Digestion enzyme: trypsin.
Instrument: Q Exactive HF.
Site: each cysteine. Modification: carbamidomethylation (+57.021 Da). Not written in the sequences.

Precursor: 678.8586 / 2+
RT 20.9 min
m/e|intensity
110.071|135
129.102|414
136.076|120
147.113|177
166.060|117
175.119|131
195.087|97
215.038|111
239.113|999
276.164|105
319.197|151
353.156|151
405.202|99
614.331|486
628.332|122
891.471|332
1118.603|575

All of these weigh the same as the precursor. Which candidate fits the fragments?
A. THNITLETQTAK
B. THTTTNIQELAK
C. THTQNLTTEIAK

THNITLETQTAK, candidate A. The number of matched b and y ions is 7 for A, 4 for B and 4 for C.

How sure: 99%
Peak annotations: 110.071 -> immonium H; 129.102 -> y1-H2O; 147.113 -> y1; 239.113 -> b2; 319.197 -> y3; 353.156 -> b3; 628.332 -> y11++; 891.471 -> y8; 1118.603 -> y10